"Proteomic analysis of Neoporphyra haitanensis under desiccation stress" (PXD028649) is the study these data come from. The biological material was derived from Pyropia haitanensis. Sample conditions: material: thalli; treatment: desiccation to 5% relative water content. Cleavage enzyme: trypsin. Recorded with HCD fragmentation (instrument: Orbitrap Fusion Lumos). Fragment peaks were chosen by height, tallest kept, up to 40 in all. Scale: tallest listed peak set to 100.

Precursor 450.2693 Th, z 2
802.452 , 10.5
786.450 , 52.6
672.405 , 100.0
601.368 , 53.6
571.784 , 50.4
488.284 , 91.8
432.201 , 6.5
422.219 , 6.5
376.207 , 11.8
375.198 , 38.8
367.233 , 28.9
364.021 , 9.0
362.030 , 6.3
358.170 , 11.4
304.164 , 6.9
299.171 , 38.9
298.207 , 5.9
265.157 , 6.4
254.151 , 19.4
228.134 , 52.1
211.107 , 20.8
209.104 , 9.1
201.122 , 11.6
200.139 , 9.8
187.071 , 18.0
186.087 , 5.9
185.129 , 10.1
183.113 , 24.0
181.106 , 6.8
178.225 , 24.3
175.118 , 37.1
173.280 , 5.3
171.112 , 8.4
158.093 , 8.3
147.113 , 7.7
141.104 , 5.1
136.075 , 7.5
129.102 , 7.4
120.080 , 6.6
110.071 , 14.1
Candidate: LNALIAER (confidence 99%)
Modified residues: none | Backbone bonds with an ion: 7 of 7 | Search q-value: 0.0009 | Protein match: Uncharacterized protein (I4F81_009712, A0ACC3CAT4) | Position in protein: 217-224 | Cleavage: one end was not made by the enzyme
Annotated peaks: 175.118 (y1); 304.164 (y2); 375.198 (y3); 488.284 (y4); 601.368 (y5); 672.405 (y6); 786.450 (y7); 228.134 (b2); 299.171 (b3); 158.093 (y1-17); 358.170 (y3-17); 211.107 (b2-17); 200.139 (a2); 185.129 (internal AL); 186.087 (internal NA)